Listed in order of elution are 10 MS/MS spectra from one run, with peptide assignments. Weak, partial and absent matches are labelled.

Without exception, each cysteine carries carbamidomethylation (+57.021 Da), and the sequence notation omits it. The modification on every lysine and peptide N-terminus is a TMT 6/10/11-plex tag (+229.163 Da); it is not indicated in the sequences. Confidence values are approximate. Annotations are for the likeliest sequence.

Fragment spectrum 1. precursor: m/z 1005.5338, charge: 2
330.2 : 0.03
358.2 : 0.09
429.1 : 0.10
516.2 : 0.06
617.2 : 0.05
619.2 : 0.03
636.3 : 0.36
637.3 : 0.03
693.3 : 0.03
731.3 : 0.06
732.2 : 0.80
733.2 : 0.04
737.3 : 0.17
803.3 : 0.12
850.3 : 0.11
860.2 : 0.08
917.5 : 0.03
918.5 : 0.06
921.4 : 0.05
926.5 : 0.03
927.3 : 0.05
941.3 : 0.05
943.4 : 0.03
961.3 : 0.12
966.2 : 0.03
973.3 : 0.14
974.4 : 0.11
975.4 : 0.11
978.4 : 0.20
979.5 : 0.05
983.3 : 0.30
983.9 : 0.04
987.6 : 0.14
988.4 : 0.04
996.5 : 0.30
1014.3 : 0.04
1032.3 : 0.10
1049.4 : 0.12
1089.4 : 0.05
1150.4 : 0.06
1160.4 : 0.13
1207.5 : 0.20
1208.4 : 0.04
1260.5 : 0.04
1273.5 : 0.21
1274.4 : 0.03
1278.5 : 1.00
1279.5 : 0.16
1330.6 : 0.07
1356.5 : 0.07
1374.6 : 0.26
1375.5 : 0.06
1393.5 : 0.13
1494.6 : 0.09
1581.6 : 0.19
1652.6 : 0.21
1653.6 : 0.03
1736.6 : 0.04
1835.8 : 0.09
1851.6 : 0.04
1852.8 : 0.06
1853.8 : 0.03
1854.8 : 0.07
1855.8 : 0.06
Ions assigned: 636.3 y5 | 737.3 y6 | 850.3 y7 | 921.4 y8 | 978.4 y9 | 1049.4 y10 | 1150.4 y11 | 1207.5 y12 | 1278.5 y13 | 1393.5 y14 | 1494.6 y15 | 1581.6 y16 | 1652.6 y17 | 358.2 b1 | 429.1 b2 | 516.2 b3 | 617.2 b4 | 732.2 b5 | 803.3 b6 | 860.2 b7 | 961.3 b8 | 1032.3 b9 | 1089.4 b10 | 1160.4 b11 | 1273.5 b12 | 1374.6 b13 | 1736.6 b16 | 1835.8 b17 | 918.5 b17++ | 619.2 y5-NH3 | 1260.5 y13-H2O | 943.4 b8-H2O | 1014.3 b9-H2O | 1356.5 b13-H2O | 330.2 a1 | 996.5 precursor-H2O++ | 637.3 y5 iso1 | 733.2 b5 iso1 | 979.5 y9 iso1 | 1208.4 y12 iso1 | 1274.4 b12 iso1 | 1279.5 y13 iso1 | 1653.6 y17 iso1
Peptide call: QASTDAGTAGALTPQHVR
Match probability: 99%
Mods: only the fixed ones | Mass error: +1.9 ppm | From protein: Transcriptional coactivator YAP1 (YAP1, P46937) | Protein positions: 107-124 | Protein's organism: Homo sapiens

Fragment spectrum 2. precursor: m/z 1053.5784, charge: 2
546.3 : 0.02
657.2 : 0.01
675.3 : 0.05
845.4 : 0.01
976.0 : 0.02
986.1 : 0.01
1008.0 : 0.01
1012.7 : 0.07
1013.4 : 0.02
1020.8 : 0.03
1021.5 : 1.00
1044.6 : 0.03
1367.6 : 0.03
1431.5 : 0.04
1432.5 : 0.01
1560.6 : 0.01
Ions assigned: 546.3 y3 | 675.3 y4 | 845.4 b5 | 1431.5 b10 | 1560.6 b11 | 1044.6 precursor-H2O++ | 1432.5 b10 iso1
Peptide call: SCLVRPLM(ox)NDEGLK
Match probability: 60%

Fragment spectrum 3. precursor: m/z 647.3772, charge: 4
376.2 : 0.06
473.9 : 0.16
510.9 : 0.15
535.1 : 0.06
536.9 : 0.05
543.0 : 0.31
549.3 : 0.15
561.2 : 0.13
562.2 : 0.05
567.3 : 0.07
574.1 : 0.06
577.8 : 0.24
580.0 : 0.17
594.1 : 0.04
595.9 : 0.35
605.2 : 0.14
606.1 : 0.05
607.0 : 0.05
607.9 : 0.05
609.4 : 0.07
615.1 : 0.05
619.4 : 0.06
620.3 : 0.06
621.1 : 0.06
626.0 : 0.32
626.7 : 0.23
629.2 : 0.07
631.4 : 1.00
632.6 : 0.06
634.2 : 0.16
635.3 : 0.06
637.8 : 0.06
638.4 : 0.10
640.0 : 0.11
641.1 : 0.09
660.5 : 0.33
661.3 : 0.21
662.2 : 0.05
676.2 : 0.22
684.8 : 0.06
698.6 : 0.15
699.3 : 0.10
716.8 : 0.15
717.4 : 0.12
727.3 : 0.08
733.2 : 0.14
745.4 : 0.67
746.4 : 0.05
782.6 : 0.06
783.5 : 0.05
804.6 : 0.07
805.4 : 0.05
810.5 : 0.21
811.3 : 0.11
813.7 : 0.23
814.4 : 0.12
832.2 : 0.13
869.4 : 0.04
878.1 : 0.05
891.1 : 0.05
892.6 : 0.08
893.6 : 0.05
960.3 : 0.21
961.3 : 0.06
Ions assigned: 376.2 y1 | 510.9 y5++ | 595.9 y7++ | 660.5 y8++ | 716.8 y9++ | 745.4 y10++ | 813.7 y11++ | 543.0 y11+++ | 878.1 y12++ | 676.2 y15+++ | 561.2 b3 | 733.2 b5 | 832.2 b6 | 960.3 b7 | 549.3 b8++ | 577.8 b9++ | 634.2 b10++ | 698.6 b11++ | 727.3 b12++ | 562.2 b3 iso1 | 961.3 b7 iso1
Peptide call: SEDTAVQHGLEGLSISKK
Match probability: 99%
Mods: only the fixed ones | Mass error: +6.3 ppm | From protein: Interferon-induced protein with tetratricopeptide repeats 3 (IFIT3, O14879) | Protein positions: 374-391 | Protein's organism: Homo sapiens

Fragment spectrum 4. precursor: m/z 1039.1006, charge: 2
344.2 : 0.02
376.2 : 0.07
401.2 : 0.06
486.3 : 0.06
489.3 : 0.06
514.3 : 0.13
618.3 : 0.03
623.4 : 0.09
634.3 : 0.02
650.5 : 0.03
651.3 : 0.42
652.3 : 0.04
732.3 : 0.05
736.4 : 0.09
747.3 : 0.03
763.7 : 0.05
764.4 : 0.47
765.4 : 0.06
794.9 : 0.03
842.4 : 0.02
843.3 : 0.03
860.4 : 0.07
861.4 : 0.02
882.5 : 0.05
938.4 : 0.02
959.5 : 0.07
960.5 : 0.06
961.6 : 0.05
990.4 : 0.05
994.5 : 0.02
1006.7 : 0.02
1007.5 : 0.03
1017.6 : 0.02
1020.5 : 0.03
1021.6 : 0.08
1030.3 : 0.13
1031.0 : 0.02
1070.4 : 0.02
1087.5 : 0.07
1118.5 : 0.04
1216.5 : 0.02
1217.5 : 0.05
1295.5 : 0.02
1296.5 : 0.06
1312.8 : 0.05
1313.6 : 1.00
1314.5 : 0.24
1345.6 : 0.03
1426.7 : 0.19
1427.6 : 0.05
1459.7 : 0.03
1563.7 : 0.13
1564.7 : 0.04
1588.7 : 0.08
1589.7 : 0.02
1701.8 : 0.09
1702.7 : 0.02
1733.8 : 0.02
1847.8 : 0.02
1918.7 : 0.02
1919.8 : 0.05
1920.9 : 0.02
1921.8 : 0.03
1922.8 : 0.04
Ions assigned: 376.2 y1 | 489.3 y2 | 618.3 y3 | 732.3 y4 | 860.4 y5 | 959.5 y6 | 1087.5 y7 | 1216.5 y8 | 1313.6 y9 | 1426.7 y10 | 1563.7 y11 | 344.2 b1 | 401.2 b2 | 514.3 b3 | 651.3 b4 | 764.4 b5 | 990.4 b7 | 1118.5 b8 | 1217.5 b9 | 1345.6 b10 | 1459.7 b11 | 1588.7 b12 | 1701.8 b13 | 842.4 y5-H2O | 1296.5 y9-NH3 | 634.3 b4-NH3 | 747.3 b5-NH3 | 486.3 a3 | 623.4 a4 | 736.4 a5 | 1030.3 precursor-H2O++ | 652.3 b4 iso1 | 765.4 b5 iso1 | 1314.5 y9 iso1 | 1427.6 y10 iso1 | 1564.7 y11 iso1 | 1589.7 b12 iso1 | 1702.7 b13 iso1
Peptide call: NGLHLPEQVQNEIK
Match probability: 99%
Mods: only the fixed ones | Mass error: +6.4 ppm | From protein: Neurolysin, mitochondrial (NLN, Q9BYT8) | Protein positions: 176-189 | Protein's organism: Homo sapiens

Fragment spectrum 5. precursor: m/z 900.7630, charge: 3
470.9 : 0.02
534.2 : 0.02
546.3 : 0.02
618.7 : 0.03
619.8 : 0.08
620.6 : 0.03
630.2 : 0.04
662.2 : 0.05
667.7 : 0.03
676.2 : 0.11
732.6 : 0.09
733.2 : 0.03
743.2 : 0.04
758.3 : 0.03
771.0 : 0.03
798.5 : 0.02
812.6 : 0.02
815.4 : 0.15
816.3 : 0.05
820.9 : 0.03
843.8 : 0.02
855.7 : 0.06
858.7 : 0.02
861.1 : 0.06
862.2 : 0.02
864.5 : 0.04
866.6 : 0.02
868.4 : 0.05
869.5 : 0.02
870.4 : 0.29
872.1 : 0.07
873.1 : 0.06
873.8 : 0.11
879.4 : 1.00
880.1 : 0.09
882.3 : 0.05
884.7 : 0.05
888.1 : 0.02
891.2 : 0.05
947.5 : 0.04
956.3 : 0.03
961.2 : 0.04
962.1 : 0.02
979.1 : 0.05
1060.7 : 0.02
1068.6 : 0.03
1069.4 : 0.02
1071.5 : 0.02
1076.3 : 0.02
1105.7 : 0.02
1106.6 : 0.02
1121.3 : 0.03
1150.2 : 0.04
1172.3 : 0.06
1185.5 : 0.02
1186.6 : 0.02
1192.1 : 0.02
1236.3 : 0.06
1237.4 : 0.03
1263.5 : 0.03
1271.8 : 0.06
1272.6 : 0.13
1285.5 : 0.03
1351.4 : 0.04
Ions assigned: 630.2 y5 | 743.2 y6 | 961.2 y8 | 1076.3 y9 | 1236.3 y10 | 618.7 y10++ | 662.2 b3 | 1351.4 b9 | 676.2 b9++ | 732.6 b10++ | 870.4 b12++ | 1263.5 b19++ | 873.8 y15-H2O++ | 962.1 y8 iso1 | 1237.4 y10 iso1
Peptide call: FRECNMGNLICDAM(ox)INNNLR
Match probability: 99%
Mods: oxidation on M14 | Mass error: +2.5 ppm | From protein: 5'-nucleotidase (NT5E, P21589) | Protein positions: 355-374 | Protein's organism: Homo sapiens

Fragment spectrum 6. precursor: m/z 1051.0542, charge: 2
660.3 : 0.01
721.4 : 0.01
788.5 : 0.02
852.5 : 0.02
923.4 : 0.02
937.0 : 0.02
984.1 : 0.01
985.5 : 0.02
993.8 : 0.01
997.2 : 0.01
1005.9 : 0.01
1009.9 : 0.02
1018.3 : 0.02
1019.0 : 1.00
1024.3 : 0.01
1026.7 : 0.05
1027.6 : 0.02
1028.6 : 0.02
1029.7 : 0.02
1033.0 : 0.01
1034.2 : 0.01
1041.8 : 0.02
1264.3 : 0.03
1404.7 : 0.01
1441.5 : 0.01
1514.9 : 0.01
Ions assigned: 660.3 y6
Peptide call: GVSTFMAEM(ox)LETASILR
Match probability: 90%
Mods: oxidation on M9 | Mass error: +6.7 ppm | From protein: DNA mismatch repair protein Msh2 (MSH2, P43246) | Protein positions: 721-737 | Protein's organism: Homo sapiens

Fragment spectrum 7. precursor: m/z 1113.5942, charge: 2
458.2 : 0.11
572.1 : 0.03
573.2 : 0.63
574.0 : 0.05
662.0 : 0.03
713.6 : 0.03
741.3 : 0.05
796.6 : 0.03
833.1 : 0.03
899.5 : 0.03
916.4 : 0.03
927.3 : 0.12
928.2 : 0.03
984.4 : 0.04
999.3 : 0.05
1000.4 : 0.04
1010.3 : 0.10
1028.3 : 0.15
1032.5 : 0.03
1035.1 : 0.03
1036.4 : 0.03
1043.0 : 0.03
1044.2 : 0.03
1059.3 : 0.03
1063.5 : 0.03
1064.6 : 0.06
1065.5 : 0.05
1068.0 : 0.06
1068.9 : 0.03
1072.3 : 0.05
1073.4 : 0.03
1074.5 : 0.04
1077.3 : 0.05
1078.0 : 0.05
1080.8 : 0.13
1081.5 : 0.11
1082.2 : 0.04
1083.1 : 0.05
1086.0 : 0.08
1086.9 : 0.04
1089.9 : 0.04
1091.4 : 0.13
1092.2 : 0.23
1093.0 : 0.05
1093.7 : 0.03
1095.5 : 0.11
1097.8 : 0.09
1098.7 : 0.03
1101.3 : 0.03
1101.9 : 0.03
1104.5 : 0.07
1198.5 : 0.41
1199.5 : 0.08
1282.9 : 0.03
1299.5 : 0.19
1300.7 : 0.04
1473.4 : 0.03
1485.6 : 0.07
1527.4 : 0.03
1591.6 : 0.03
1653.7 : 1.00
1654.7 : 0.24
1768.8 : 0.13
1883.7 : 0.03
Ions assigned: 1198.5 y11 | 1299.5 y12 | 1485.6 y13 | 1653.7 y15 | 1768.8 y16 | 1883.7 y17 | 458.2 b2 | 573.2 b3 | 741.3 b5 | 927.3 b6 | 1028.3 b7 | 1010.3 b7-H2O | 1104.5 precursor-H2O++ | 574.0 b3 iso1 | 928.2 b6 iso1 | 1199.5 y11 iso1 | 1300.7 y12 iso1 | 1654.7 y15 iso1
Peptide call: LDDPAWTPGPSLLSLQMR
Match probability: 90%
Mods: only the fixed ones | Mass error: +1.0 ppm | From protein: DNA polymerase subunit gamma-1 (POLG, P54098) | Protein positions: 580-597 | Protein's organism: Homo sapiens

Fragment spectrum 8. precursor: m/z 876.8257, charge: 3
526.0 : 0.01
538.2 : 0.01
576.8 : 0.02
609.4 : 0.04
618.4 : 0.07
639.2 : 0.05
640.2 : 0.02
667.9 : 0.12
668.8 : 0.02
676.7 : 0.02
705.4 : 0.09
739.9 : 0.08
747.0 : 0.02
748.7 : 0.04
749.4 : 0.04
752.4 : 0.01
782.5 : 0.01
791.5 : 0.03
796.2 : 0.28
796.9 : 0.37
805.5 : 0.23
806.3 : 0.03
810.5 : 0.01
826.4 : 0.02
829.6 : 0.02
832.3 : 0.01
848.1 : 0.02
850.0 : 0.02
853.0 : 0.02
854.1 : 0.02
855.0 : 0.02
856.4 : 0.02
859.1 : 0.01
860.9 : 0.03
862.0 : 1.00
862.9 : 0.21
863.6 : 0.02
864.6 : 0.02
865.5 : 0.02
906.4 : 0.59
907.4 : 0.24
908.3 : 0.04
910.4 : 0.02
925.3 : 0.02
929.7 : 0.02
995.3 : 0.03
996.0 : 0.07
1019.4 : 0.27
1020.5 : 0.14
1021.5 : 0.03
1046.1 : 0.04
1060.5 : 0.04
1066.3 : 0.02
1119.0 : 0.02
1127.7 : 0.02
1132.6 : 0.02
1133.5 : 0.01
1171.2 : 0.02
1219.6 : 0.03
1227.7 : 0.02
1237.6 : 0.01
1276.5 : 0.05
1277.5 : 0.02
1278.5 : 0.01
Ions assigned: 639.2 y5 | 906.4 y8 | 1019.4 y9 | 1132.6 y10 | 1219.6 y11 | 1276.5 y12 | 705.4 b12++ | 805.5 b14++ | 862.0 b15++ | 1046.1 b19++ | 1127.7 b20++ | 1227.7 b22++ | 667.9 b11-H2O++ | 739.9 b13-H2O++ | 796.2 b14-H2O++ | 640.2 y5 iso1 | 907.4 y8 iso1 | 1020.5 y9 iso1 | 1133.5 y10 iso1 | 1277.5 y12 iso1
Peptide call: HNTDAGLLTTVGSLLPGITYSLR
Match probability: 99%
Mods: only the fixed ones | Mass error: +2.6 ppm | From protein: Receptor-type tyrosine-protein phosphatase F (PTPRF, P10586) | Protein positions: 465-487 | Protein's organism: Homo sapiens

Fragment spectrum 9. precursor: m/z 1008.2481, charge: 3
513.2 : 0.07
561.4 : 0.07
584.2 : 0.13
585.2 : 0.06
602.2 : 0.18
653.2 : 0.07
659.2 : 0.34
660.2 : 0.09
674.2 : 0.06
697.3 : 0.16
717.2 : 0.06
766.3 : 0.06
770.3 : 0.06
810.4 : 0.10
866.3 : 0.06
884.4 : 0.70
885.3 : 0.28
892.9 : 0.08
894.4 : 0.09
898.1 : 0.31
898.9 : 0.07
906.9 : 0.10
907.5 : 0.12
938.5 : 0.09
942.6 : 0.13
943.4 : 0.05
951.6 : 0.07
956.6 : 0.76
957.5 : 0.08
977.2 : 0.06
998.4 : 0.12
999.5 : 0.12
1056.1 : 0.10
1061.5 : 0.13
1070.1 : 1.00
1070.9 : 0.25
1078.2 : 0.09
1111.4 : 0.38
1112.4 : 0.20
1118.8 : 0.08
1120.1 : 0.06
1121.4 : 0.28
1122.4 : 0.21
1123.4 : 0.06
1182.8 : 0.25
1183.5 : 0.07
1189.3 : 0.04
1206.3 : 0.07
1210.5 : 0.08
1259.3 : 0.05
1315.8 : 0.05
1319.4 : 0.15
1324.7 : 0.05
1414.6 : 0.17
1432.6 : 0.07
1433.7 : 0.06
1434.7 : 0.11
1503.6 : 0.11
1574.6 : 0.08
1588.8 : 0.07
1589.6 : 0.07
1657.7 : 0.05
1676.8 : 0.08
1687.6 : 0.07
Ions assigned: 659.2 y4 | 884.4 y6 | 998.4 y7 | 1111.4 y8 | 1210.5 y9 | 674.2 y10++ | 1434.7 y11 | 602.2 y15+++ | 951.6 y16++ | 653.2 b3 | 766.3 b4 | 894.4 b5 | 1121.4 b7 | 1588.8 b12 | 907.5 b14++ | 956.6 b15++ | 1070.1 b17++ | 1118.8 b18++ | 1182.8 b19++ | 770.3 y5-NH3 | 942.6 y16-H2O++ | 1056.1 y18-H2O++ | 1120.1 y19-H2O++ | 898.1 b14-H2O++ | 999.5 y17-NH3++ or y17-H2O++ | 1061.5 b17-NH3++ or b17-H2O++ | 660.2 y4 iso1 | 885.3 y6 iso1 | 1112.4 y8 iso1 | 1122.4 b7 iso1 | 1589.6 b12 iso1
Peptide call: YLFLQNLPSALVSHVLNPQPGEK
Match probability: 99%
Mods: only the fixed ones | Mass error: +5.5 ppm | From protein: tRNA (cytosine(72)-C(5))-methyltransferase NSUN6 (NSUN6, Q8TEA1) | Protein positions: 215-237 | Protein's organism: Homo sapiens

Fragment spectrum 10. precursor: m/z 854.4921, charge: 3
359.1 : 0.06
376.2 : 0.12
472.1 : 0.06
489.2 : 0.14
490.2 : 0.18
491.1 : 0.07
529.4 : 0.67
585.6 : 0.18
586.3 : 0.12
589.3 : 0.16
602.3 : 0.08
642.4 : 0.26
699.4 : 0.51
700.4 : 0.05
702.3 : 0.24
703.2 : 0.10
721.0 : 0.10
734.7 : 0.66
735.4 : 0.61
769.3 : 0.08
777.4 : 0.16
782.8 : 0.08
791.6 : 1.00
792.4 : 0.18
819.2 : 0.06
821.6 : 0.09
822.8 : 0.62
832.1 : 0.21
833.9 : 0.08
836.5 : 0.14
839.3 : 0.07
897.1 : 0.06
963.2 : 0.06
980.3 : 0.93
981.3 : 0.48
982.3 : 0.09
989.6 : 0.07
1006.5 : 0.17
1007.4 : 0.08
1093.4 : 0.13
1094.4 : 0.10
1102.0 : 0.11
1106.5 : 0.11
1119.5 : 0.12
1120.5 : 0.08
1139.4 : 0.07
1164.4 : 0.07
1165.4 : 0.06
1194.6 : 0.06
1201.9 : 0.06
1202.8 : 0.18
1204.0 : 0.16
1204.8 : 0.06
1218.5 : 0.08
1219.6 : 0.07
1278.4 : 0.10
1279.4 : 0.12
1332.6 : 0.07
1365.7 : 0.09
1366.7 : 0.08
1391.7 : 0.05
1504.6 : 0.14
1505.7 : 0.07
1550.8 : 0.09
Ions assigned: 769.3 y6 | 980.3 y8 | 1093.4 y9 | 1164.4 y10 | 1278.4 y11 | 1391.7 y12 | 1504.6 y13 | 1102.0 y17++ | 359.1 b1 | 472.1 b2 | 529.4 b5++ | 586.3 b6++ | 642.4 b7++ | 699.4 b8++ | 734.7 b9++ | 791.6 b10++ | 897.1 b12++ | 1194.6 b17++ | 981.3 y8 iso1 | 1094.4 y9 iso1 | 1165.4 y10 iso1 | 1505.7 y13 iso1
Peptide call: ELIKDLLNALPNMFTNTR
Match probability: 99%
Mods: only the fixed ones | Mass error: +3.6 ppm | From protein: Protein transport protein Sec24B (SEC24B, O95487) | Protein positions: 767-784 | Protein's organism: Homo sapiens

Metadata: The biological material was derived from Homo sapiens. Recorded for this sample: material: cultured cells (cell lysate); medium: RPMI with 10% FBS. Digestion of the proteins employed trypsin. Fragmentation: CID; instrument: Orbitrap Fusion Lumos. Fragment tolerance: 0.5 m/z.